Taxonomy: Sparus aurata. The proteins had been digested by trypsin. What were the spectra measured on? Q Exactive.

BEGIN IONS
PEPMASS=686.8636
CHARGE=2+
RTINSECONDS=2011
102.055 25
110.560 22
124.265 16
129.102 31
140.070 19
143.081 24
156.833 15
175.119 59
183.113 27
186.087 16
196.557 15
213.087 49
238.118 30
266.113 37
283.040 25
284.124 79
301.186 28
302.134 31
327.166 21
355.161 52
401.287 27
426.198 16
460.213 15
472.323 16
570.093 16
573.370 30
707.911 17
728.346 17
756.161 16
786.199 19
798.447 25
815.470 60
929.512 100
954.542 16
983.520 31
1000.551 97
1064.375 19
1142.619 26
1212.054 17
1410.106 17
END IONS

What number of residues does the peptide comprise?
Length: 13 residues.

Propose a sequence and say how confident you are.
- ETAAANQNTALIR | high

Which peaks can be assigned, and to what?
a1 at 102.055, int(AA) at 143.081, y1 at 175.119, int(AN) at 186.087, b2-H2O at 213.087, b3-H2O at 284.124, b3 at 302.134, b4-H2O at 355.161, y3 at 401.287, b5-H2O at 426.198, y4 at 472.323, y5 at 573.370, y7-NH3 at 798.447, y7 at 815.470, y8 at 929.512, y9-NH3 at 983.520, y9 at 1000.551, y11 at 1142.619